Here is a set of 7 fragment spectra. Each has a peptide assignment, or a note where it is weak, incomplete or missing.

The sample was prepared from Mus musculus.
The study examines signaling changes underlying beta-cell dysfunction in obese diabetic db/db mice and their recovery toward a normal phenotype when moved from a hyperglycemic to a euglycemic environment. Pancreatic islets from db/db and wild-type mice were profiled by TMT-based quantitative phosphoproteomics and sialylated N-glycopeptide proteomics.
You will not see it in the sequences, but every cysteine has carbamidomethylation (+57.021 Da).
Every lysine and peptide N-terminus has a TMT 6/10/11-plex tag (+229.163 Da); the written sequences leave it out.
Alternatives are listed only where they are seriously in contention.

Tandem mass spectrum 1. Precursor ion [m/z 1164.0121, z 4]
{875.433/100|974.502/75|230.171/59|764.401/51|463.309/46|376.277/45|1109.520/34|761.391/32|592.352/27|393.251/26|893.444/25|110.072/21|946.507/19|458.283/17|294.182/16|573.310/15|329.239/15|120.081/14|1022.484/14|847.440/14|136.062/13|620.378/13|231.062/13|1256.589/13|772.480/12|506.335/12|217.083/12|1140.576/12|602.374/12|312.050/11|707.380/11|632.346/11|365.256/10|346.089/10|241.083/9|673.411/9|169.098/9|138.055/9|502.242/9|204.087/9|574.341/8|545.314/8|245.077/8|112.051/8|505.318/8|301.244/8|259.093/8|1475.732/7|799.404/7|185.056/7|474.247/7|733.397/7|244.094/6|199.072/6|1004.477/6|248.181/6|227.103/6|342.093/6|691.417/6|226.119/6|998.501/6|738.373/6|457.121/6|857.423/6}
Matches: no reliable match

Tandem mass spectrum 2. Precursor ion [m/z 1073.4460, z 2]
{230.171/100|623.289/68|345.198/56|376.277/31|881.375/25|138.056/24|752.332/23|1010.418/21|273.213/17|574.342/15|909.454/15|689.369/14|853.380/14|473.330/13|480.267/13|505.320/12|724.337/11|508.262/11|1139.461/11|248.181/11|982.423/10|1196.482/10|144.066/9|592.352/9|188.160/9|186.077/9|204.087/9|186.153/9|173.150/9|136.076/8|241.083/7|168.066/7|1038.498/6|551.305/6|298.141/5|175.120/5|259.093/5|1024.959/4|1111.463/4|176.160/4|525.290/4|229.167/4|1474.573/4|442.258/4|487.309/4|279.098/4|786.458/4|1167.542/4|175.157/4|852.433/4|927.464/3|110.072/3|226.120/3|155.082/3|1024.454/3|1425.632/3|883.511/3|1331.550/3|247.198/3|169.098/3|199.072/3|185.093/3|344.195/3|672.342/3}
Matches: {"DYDEEEQ(deam)GYDS(ph)EK": "99%"}
Calculated monoisotopic mass: 2144.8717 Da
Explained intensity: 71%
Fragment assignments:
{230.171/100 <cleaved tag>|623.289/68 <b3>|345.198/56 <b1>|376.277/31 <y1>|881.375/25 <b5>|138.056/24 <?>|752.332/23 <b4>|1010.418/21 <b6>|273.213/17 <?>|574.342/15 <y3-H3PO4>|909.454/15 <y6-H3PO4>|689.369/14 <y4-H3PO4>|853.380/14 <a5>|473.330/13 <?>|480.267/13 <a2>|505.320/12 <y2>|724.337/11 <a4>|508.262/11 <b2>|1139.461/11 <b7>|248.181/11 <?>|982.423/10 <a6>|1196.482/10 <b8>|144.066/9 <?>|592.352/9 <?>|188.160/9 <?>|186.077/9 <?>|204.087/9 <?>|186.153/9 <?>|173.150/9 <?>|136.076/8 <immonium Y>|241.083/7 <int(EE-H2O)>|168.066/7 <?>|1038.498/6 <y7-H3PO4>|551.305/6 <?>|298.141/5 <?>|175.120/5 <?>|259.093/5 <int(EE)>|1024.959/4 <p-H3PO4(2+) isotope>|1111.463/4 <a7>|176.160/4 <?>|525.290/4 <?>|229.167/4 <?>|1474.573/4 <b10>|442.258/4 <?>|487.309/4 <y2-H2O>|279.098/4 <int(YD)>|786.458/4 <?>|1167.542/4 <y8-H3PO4>|175.157/4 <?>|852.433/4 <y5-H3PO4>|927.464/3 <?>|110.072/3 <?>|226.120/3 <?>|155.082/3 <?>|1024.454/3 <p-H3PO4(2+)>|1425.632/3 <y10-H3PO4>|883.511/3 <?>|1331.550/3 <?>|247.198/3 <?>|169.098/3 <?>|199.072/3 <?>|185.093/3 <?>|344.195/3 <?>|672.342/3 <?>}

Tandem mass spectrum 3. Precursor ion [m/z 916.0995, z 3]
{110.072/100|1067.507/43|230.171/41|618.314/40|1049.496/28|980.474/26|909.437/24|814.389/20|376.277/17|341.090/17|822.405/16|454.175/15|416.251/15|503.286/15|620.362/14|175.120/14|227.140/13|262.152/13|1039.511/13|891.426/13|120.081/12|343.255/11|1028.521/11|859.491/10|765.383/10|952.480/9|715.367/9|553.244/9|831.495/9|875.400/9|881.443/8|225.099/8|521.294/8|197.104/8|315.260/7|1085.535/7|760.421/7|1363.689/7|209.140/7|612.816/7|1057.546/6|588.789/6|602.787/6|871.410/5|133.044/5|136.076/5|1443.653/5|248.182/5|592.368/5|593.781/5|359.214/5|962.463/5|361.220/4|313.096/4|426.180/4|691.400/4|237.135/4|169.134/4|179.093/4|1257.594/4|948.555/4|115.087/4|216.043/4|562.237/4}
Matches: {"LCDFGSASHVADNDITPY(ph)LVSR": "98%"}
Calculated monoisotopic mass: 2745.2672 Da
Explained intensity: 77%
Source protein: Serine/threonine-protein kinase PRP4 homolog (Prp4k, Q61136)
Fragment assignments:
{110.072/100 <immonium H>|1067.507/43 <b8>|230.171/41 <cleaved tag>|618.314/40 <b3>|1049.496/28 <b8-H2O>|980.474/26 <b7>|909.437/24 <b6>|814.389/20 <y6>|376.277/17 <?>|341.090/17 <int(PY(ph))>|822.405/16 <b5>|454.175/15 <int(PY(ph)L)>|416.251/15 <?>|503.286/15 <b2>|620.362/14 <?>|175.120/14 <y1>|227.140/13 <?>|262.152/13 <y2>|1039.511/13 <a8>|891.426/13 <b6-H2O>|120.081/12 <immonium F>|343.255/11 <b1>|1028.521/11 <y8>|859.491/10 <?>|765.383/10 <b4>|952.480/9 <a7>|715.367/9 <?>|553.244/9 <int(PY(ph)LV)>|831.495/9 <?>|875.400/9 <y15-NH3(2+)>|881.443/8 <a6>|225.099/8 <int(SH)>|521.294/8 <?>|197.104/8 <int(SH-CO)>|315.260/7 <a1>|1085.535/7 <?>|760.421/7 <?>|1363.689/7 <?>|209.140/7 <int(HV-CO)>|612.816/7 <?>|1057.546/6 <?>|588.789/6 <?>|602.787/6 <b9(2+)>|871.410/5 <?>|133.044/5 <immonium C(cam)>|136.076/5 <immonium Y>|1443.653/5 <y12>|248.182/5 <?>|592.368/5 <?>|593.781/5 <b9-H2O(2+)>|359.214/5 <?>|962.463/5 <b7-H2O>|361.220/4 <y3>|313.096/4 <int(PY(ph)-CO)>|426.180/4 <?>|691.400/4 <?>|237.135/4 <int(HV)>|169.134/4 <?>|179.093/4 <?>|1257.594/4 <y10>|948.555/4 <?>|115.087/4 <?>|216.043/4 <immonium Y(ph)>|562.237/4 <?>}

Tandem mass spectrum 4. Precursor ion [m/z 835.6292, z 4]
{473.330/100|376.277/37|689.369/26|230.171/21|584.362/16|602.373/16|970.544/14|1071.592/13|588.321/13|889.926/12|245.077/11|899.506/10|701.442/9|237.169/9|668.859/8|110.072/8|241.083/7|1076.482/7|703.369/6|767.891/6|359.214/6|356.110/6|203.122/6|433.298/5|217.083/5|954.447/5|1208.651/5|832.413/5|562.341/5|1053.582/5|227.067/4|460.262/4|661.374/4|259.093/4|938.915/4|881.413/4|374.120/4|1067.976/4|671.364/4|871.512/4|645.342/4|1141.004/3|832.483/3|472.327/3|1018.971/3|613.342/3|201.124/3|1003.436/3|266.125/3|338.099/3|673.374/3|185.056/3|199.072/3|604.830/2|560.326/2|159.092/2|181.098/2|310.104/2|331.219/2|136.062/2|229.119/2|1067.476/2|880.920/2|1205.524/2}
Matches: {"ETQTPLATHQS(ph)EEDEEDEEMVEPK": "99%"}
Calculated monoisotopic mass: 3338.4791 Da
Explained intensity: 89%
Source protein: Cytoplasmic dynein 1 intermediate chain 1 (Dync1i1, O88485)
Fragment assignments:
{473.330/100 <y2>|376.277/37 <y1>|689.369/26 <b4>|230.171/21 <cleaved tag>|584.362/16 <y3-H2O>|602.373/16 <y3>|970.544/14 <b7>|1071.592/13 <b8>|588.321/13 <b3>|889.926/12 <b14-H3PO4(2+)>|245.077/11 <int(ED)>|899.506/10 <b6>|701.442/9 <y4>|237.169/9 <y2(2+)>|668.859/8 <b10(2+)>|110.072/8 <immonium H>|241.083/7 <int(EE-H2O)>|1076.482/7 <b17-H3PO4(2+)>|703.369/6 <b11-H3PO4(2+)>|767.891/6 <b12-H3PO4(2+)>|359.214/6 <b1>|356.110/6 <int(EED-H2O)>|203.122/6 <?>|433.298/5 <?>|217.083/5 <int(ED-CO)>|954.447/5 <b15-H3PO4(2+)>|1208.651/5 <b9>|832.413/5 <b13-H3PO4(2+)>|562.341/5 <?>|1053.582/5 <b8-H2O>|227.067/4 <int(ED-H2O)>|460.262/4 <b2>|661.374/4 <a4>|259.093/4 <int(EE)>|938.915/4 <b14(2+)>|881.413/4 <?>|374.120/4 <int(EED)>|1067.976/4 <?>|671.364/4 <b4-H2O>|871.512/4 <a6>|645.342/4 <?>|1141.004/3 <b18-H3PO4(2+)>|832.483/3 <y5>|472.327/3 <?>|1018.971/3 <b16-H3PO4(2+)>|613.342/3 <?>|201.124/3 <int(VE-CO)>|1003.436/3 <b15(2+)>|266.125/3 <int(HQ)>|338.099/3 <?>|673.374/3 <?>|185.056/3 <?>|199.072/3 <?>|604.830/2 <b9(2+)>|560.326/2 <a3>|159.092/2 <?>|181.098/2 <?>|310.104/2 <?>|331.219/2 <a1>|136.062/2 <?>|229.119/2 <int(VE)>|1067.476/2 <?>|880.920/2 <?>|1205.524/2 <b19-H3PO4(2+)>}

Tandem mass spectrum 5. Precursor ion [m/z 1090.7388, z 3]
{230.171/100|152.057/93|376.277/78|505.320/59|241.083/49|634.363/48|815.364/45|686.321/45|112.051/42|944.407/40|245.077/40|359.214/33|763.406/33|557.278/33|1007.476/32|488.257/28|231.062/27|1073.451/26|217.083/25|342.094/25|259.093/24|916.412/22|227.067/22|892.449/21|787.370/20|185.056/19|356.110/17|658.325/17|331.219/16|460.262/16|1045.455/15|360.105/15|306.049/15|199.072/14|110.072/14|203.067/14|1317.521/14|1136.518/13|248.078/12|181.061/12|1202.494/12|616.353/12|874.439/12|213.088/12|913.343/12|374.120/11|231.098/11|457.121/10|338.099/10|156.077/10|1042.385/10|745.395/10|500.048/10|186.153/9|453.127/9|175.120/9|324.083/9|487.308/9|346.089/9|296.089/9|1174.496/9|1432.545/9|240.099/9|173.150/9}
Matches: {"EES(ph)EEEEEDDEDDDEEDEEEEK picked at isotope +1": "99%"}
Calculated monoisotopic mass: 3268.1877 Da
Explained intensity: 72%
Source protein: Protein DEK (Dek, Q7TNV0)
Fragment assignments:
{230.171/100 <cleaved tag>|152.057/93 <?>|376.277/78 <y1>|505.320/59 <y2>|241.083/49 <int(EE-H2O)>|634.363/48 <y3>|815.364/45 <b5-H3PO4>|686.321/45 <b4-H3PO4>|112.051/42 <?>|944.407/40 <b6-H3PO4>|245.077/40 <int(ED)>|359.214/33 <b1>|763.406/33 <y4>|557.278/33 <b3-H3PO4>|1007.476/32 <y6>|488.257/28 <b2>|231.062/27 <int(DD)>|1073.451/26 <b7-H3PO4>|217.083/25 <int(ED-CO)>|342.094/25 <int(EDD-H2O)>|259.093/24 <int(EE)>|916.412/22 <?>|227.067/22 <int(ED-H2O)>|892.449/21 <y5>|787.370/20 <?>|185.056/19 <?>|356.110/17 <int(EED-H2O)>|658.325/17 <?>|331.219/16 <a1>|460.262/16 <a2>|1045.455/15 <?>|360.105/15 <int(EDD)>|306.049/15 <?>|199.072/14 <?>|110.072/14 <?>|203.067/14 <int(DD-CO)>|1317.521/14 <b9-H3PO4>|1136.518/13 <y7>|248.078/12 <?>|181.061/12 <?>|1202.494/12 <b8-H3PO4>|616.353/12 <y3-H2O>|874.439/12 <y5-H2O>|213.088/12 <?>|913.343/12 <b5>|374.120/11 <int(EED)>|231.098/11 <int(EE-CO)>|457.121/10 <?>|338.099/10 <?>|156.077/10 <?>|1042.385/10 <b6>|745.395/10 <y4-H2O>|500.048/10 <?>|186.153/9 <?>|453.127/9 <?>|175.120/9 <?>|324.083/9 <?>|487.308/9 <y2-H2O>|346.089/9 <int(DDD)>|296.089/9 <?>|1174.496/9 <?>|1432.545/9 <b10-H3PO4>|240.099/9 <?>|173.150/9 <?>}

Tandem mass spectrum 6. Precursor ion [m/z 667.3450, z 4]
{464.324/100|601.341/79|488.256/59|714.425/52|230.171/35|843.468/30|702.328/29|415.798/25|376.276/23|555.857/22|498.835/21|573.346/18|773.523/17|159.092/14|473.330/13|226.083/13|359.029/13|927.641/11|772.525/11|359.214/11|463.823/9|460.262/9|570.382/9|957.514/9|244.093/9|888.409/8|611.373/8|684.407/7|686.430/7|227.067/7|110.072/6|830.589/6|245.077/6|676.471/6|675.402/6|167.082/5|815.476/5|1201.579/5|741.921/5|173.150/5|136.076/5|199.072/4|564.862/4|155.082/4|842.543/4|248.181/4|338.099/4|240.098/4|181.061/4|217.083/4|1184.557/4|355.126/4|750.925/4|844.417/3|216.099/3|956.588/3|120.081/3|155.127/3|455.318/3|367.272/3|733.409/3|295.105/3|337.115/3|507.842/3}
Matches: {"EELLENEDEQNS(ph)PPKK": "99%"}
Calculated monoisotopic mass: 2665.3456 Da
Explained intensity: 72%
Source protein: Sister chromatid cohesion protein PDS5 homolog B (Pds5b, Q4VA53)
Fragment assignments:
{464.324/100 <y4(2+)>|601.341/79 <b3>|488.256/59 <b2>|714.425/52 <b4>|230.171/35 <cleaved tag>|843.468/30 <b5>|702.328/29 <?>|415.798/25 <y3(2+)>|376.276/23 <y1>|555.857/22 <y6-H3PO4(2+)>|498.835/21 <y5-H3PO4(2+)>|573.346/18 <a3>|773.523/17 <?>|159.092/14 <?>|473.330/13 <?>|226.083/13 <int(EN-H2O)>|359.029/13 <?>|927.641/11 <y4>|772.525/11 <?>|359.214/11 <b1>|463.823/9 <?>|460.262/9 <a2>|570.382/9 <?>|957.514/9 <b6>|244.093/9 <int(EN)>|888.409/8 <?>|611.373/8 <?>|684.407/7 <y8-H3PO4(2+)>|686.430/7 <a4>|227.067/7 <int(ED-H2O)>|110.072/6 <?>|830.589/6 <y3>|245.077/6 <int(ED)>|676.471/6 <?>|675.402/6 <?>|167.082/5 <?>|815.476/5 <a5>|1201.579/5 <b8>|741.921/5 <y9-H3PO4(2+)>|173.150/5 <?>|136.076/5 <?>|199.072/4 <?>|564.862/4 <?>|155.082/4 <?>|842.543/4 <?>|248.181/4 <?>|338.099/4 <?>|240.098/4 <?>|181.061/4 <?>|217.083/4 <int(ED-CO)>|1184.557/4 <b8-NH3>|355.126/4 <?>|750.925/4 <?>|844.417/3 <?>|216.099/3 <int(EN-CO)>|956.588/3 <?>|120.081/3 <?>|155.127/3 <?>|455.318/3 <int(PK)>|367.272/3 <y2(2+)>|733.409/3 <?>|295.105/3 <?>|337.115/3 <?>|507.842/3 <?>}

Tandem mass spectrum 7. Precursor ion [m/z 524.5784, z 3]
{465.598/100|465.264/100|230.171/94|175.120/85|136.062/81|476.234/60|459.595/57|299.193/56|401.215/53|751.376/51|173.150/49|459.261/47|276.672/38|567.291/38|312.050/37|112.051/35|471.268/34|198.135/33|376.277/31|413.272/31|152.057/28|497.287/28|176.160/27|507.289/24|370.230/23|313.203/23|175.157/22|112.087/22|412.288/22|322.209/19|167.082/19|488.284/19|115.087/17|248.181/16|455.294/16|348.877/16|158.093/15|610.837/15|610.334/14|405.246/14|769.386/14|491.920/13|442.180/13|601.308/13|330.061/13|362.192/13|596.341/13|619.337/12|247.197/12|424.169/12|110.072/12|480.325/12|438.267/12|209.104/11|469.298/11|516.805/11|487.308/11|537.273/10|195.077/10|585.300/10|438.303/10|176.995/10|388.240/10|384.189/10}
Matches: {"S(ph)AVRPSPS(ph)PER": "50%", "SAVRPS(ph)PS(ph)PER": "25%", "S(ph)AVRPS(ph)PSPER": "25%"}
Same sequence; the site is what is uncertain.
Source protein: Serine/arginine repetitive matrix protein 2 (Srrm2, Q8BTI8)
Fragment assignments for the first candidate:
{465.598/100 <?>|465.264/100 <?>|230.171/94 <cleaved tag>|175.120/85 <y1>|136.062/81 <?>|476.234/60 <?>|459.595/57 <?>|299.193/56 <?>|401.215/53 <y3>|751.376/51 <y7-H3PO4>|173.150/49 <?>|459.261/47 <?>|276.672/38 <?>|567.291/38 <b3>|312.050/37 <?>|112.051/35 <?>|471.268/34 <?>|198.135/33 <?>|376.277/31 <?>|413.272/31 <?>|152.057/28 <?>|497.287/28 <?>|176.160/27 <?>|507.289/24 <?>|370.230/23 <b2-H3PO4>|313.203/23 <b4-H3PO4(2+)>|175.157/22 <?>|112.087/22 <immonium R-NH3>|412.288/22 <?>|322.209/19 <?>|167.082/19 <?>|488.284/19 <?>|115.087/17 <?>|248.181/16 <?>|455.294/16 <?>|348.877/16 <?>|158.093/15 <y1-NH3>|610.837/15 <?>|610.334/14 <?>|405.246/14 <b6-H3PO4(2+)>|769.386/14 <?>|491.920/13 <p-H3PO4(3+)>|442.180/13 <?>|601.308/13 <?>|330.061/13 <?>|362.192/13 <b4(2+)>|596.341/13 <?>|619.337/12 <?>|247.197/12 <?>|424.169/12 <?>|110.072/12 <?>|480.325/12 <?>|438.267/12 <?>|209.104/11 <?>|469.298/11 <b3-H3PO4>|516.805/11 <?>|487.308/11 <?>|537.273/10 <b8-H3PO4(2+)>|195.077/10 <?>|585.300/10 <?>|438.303/10 <?>|176.995/10 <?>|388.240/10 <?>|384.189/10 <y3-NH3>}